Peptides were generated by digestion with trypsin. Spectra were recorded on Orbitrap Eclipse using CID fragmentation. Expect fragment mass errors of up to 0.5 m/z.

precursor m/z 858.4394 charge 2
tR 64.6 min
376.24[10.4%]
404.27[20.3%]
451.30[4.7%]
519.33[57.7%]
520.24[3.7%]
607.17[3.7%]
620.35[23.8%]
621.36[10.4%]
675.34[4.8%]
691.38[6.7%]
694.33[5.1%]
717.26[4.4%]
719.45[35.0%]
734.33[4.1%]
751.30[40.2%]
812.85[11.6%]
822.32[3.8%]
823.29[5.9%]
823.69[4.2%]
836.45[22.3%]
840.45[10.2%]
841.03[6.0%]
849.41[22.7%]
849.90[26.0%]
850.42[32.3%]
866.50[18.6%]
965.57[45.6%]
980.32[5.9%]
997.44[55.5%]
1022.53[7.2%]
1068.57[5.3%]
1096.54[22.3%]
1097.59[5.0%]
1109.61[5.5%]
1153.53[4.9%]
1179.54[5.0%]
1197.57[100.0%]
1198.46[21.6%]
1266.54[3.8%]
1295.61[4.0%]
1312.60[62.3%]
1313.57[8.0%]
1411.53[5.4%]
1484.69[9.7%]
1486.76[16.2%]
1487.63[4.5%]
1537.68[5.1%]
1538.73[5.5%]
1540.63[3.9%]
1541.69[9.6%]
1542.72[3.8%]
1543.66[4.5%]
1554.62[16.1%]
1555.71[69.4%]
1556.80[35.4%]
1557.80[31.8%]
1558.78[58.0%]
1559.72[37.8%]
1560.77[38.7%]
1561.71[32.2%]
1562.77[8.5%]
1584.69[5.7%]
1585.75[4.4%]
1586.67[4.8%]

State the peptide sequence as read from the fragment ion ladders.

The precursor at m/z 858.4394, charge 2+, has a neutral mass of 1714.864 Da.

y series, C-terminal residue first, counted from water plus a proton (19.018):
y 607.17: +588.15 = perhaps K(+304.21) + R (order unknown)
y 694.33: +87.16 = S
y 751.30: +56.97 = G
y 850.42: +99.12 = V
y 997.44: +147.02 = F
y 1096.54: +99.10 = V
y 1197.57: +101.03 = T
y 1312.60: +115.03 = D
Delta (MH+ - last y): 403.27 = V with the terminal +304.21

Stepping through the b ions from the N-terminus, beginning from a proton (1.007):
b1 404.27: +403.26 = V with the terminal +304.21
b2 519.33: +115.06 = D
b3 620.35: +101.02 = T
b4 719.45: +99.10 = V
b5 866.50: +147.05 = F
b6 965.57: +99.07 = V
b7 1022.53: +56.96 = G
b8 1109.61: +87.08 = S
b 1484.69: +375.08 = residues not identified by this step
b 1541.69: +57.00 = G
Difference between MH+ less water and the last b ion: 156.17 = R

Combined: (tmtpro)-VDTVFVGS[375.08 Da]GR. These steps give only the mass of each gap.

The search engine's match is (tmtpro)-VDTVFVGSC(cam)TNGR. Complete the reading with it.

C(cam)TN accounts for the 375.08 gap (calc. 375.121).
The whole peptide comes to 1714.863 Da, against 1714.864 measured.

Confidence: confident, 99%
Assigned peaks:
a1 or y7++ 376.24
b1 404.27
b2 519.33
b2 iso1 520.24
y5 607.17
b3 620.35
b3 iso1 621.36
a4 691.38
y6 694.33
b4 719.45
y7-NH3 734.33
y7 751.30
precursor-H2O++ 849.41
y8 850.42
b5 866.50
b6 965.57
y9 997.44
b7 1022.53
y10 1096.54
y10 iso1 1097.59
b8 1109.61
y11-H2O 1179.54
y11 1197.57
y11 iso1 1198.46
y12-NH3 1295.61
y12 1312.60
y12 iso1 1313.57
b11 1484.69
b12 1541.69
b12 iso1 1542.72